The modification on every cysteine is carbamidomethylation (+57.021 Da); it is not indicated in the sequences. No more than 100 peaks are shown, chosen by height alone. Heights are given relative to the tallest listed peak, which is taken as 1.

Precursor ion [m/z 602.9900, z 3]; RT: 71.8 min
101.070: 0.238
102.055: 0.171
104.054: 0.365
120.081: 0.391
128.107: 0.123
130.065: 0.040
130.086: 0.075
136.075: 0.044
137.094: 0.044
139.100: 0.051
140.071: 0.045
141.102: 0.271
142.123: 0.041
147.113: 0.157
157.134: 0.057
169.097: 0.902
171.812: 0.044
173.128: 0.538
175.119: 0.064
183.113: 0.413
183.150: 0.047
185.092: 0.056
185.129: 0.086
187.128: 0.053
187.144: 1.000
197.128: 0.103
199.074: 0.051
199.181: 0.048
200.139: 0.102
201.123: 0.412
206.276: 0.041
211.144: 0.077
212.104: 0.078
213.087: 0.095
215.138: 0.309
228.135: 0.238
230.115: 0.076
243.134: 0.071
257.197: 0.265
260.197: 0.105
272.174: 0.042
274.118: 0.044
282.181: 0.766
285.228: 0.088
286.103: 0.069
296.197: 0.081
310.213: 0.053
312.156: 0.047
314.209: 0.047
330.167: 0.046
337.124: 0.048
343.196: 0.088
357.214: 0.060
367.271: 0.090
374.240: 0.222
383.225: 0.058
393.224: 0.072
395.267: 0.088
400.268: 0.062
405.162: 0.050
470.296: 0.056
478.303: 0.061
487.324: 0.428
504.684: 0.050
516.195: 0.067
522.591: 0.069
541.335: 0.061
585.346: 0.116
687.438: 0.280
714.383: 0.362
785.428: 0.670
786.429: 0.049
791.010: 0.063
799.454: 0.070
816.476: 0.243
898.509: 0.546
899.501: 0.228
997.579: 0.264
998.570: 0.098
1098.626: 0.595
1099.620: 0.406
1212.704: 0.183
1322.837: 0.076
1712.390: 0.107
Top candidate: TIQTSDTMLETVLNLK
Certainty: 99%
Alternative assignments: none
Theoretical neutral mass: 1805.9445 Da | Precursor error: +2.0 ppm | Matched intensity: 28% | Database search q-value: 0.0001 | Stretches of unproven order: T1-I2, T4-L9, T11-V12
Assigned peaks:
147.113: y(1)
260.197: y(2)
374.240: y(3)
487.324: y(4)
687.438: y(6)
816.476: y(7)
215.138: b(2)
343.196: b(3)
130.086: y(1)-NH3
357.214: y(3)-NH3
470.296: y(4)-NH3
799.454: y(7)-NH3
197.128: b(2)-H2O
187.144: a(2)
312.156: int ETV-H2O
330.167: int ETV
405.162: int TSDT
101.070: Q immonium
102.055: E immonium
104.054: M immonium
Probably mixed in: VTLPALITVLAEANKPR, 3+, precursor 602.70. Ions: y(1) 175.119, b(2) 201.123, b(3) 314.209, y(3) 400.268, y(5) 585.346, y(7) 785.428, y(8) 898.509, y(9) 997.579, y(10) 1098.626

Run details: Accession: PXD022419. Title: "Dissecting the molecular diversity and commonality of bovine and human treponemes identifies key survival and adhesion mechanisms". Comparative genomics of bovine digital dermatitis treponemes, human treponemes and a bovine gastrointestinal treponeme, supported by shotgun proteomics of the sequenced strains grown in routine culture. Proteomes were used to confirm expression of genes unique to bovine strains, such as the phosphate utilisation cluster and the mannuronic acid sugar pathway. Proteins were digested with trypsin. Tandem mass spectra were obtained on Q Exactive.